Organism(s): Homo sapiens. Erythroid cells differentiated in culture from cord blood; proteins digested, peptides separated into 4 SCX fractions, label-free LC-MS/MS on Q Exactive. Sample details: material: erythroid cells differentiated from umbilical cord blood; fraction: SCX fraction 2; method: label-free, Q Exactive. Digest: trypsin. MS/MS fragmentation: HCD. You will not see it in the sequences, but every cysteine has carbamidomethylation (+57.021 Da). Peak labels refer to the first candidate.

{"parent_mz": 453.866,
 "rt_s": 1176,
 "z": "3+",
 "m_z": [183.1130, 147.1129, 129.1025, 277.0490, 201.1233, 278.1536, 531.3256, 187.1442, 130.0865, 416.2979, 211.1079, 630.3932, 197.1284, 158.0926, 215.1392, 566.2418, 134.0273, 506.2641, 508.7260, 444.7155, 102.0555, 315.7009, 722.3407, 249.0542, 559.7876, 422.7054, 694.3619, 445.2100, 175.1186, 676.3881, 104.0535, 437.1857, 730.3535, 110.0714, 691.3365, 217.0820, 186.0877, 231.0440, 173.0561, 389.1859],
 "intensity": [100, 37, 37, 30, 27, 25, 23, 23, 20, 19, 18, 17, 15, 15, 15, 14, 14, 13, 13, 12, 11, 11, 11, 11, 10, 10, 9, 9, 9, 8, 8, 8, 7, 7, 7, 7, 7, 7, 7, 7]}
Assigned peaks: 147.1129 (y1), 278.1536 (y2), 506.2641 (y4), 730.3535 (y6), 422.7054 (y7 2+), 508.7260 (y9 2+), 566.2418 (y10 2+), 129.1025 (y1-H2O), 130.0865 (y1-NH3), 389.1859 (y3-H2O), 211.1079 (b2-H2O), 102.0555 (a1), 201.1233 (a2), 104.0535 (immonium M), 110.0714 (immonium H)
Sequences that fit:
#1 Q[+0.9840]VDGDNSHVEMK (prob. 0.99)
Mods: deamidation on Q1
Formula: C54H86N16O23S
Matched intensity: 39%
Source protein: Transferrin receptor protein 1 (TFRC, P02786)
Protein positions: 28-39
Protein's organism: Homo sapiens
Precursor neutral mass: 1358.576 Da